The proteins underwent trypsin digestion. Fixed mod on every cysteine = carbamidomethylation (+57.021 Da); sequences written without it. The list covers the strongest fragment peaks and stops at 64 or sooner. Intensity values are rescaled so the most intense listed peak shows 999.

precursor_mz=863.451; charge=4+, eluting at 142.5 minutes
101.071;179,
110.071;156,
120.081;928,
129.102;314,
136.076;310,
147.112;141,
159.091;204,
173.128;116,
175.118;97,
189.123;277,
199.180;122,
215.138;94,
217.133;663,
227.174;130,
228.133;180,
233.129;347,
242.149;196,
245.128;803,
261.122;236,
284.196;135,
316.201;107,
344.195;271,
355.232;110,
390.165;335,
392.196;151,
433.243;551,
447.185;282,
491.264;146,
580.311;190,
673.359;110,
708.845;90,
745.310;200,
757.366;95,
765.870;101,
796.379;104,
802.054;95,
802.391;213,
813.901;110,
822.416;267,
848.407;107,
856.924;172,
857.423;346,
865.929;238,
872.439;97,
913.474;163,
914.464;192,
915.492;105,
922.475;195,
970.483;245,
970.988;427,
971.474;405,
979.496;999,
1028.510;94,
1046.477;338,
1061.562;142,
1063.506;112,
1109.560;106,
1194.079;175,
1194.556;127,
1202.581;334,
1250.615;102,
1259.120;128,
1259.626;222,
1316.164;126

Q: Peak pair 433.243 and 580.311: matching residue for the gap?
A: A difference of 147.068 is observed; it matches phenylalanine (F), residue mass 147.068.

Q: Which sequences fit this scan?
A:
- QSREEDTSLKLENLSLNPYEGLLLQFPFVA [near certain]

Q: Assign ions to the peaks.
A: [(101.071, "a1"), (120.081, "imm. F"), (136.076, "imm. Y"), (189.123, "y2"), (199.180, "internal-LL-CO"), (217.133, "internal-FP-CO"), (227.174, "internal-LL"), (228.133, "internal-NL"), (233.129, "internal-PY-CO"), (242.149, "internal-LQ"), (245.128, "internal-FP"), (261.122, "internal-PY"), (284.196, "internal-GLL"), (344.195, "internal-PFV"), (355.232, "internal-LLQ"), (390.165, "internal-PYE"), (392.196, "b10(3+)"), (433.243, "y4"), (447.185, "internal-PYEG"), (491.264, "internal-FPFV"), (580.311, "y5"), (673.359, "internal-PYEGLL"), (708.845, "b12(2+)"), (745.310, "b6"), (757.366, "b13-NH3(2+)"), (765.870, "b13(2+)"), (802.054, "b21(3+)"), (802.391, "b21(3+) iso1"), (813.901, "b14-NH3(2+)"), (822.416, "b14(2+)"), (856.924, "b15-H2O(2+)"), (857.423, "b15-NH3(2+)"), (865.929, "b15(2+)"), (913.474, "b16-H2O(2+)"), (922.475, "b16(2+)"), (970.483, "b17-H2O(2+)"), (970.988, "b17-NH3(2+)"), (979.496, "b17(2+)"), (1046.477, "b9"), (1109.560, "b19(2+)"), (1194.079, "b21-NH3(2+)"), (1202.581, "b21(2+)"), (1250.615, "b22-NH3(2+)"), (1259.120, "b22(2+)"), (1259.626, "b22(2+) iso1")]

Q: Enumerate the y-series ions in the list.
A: y2, y4 and y5.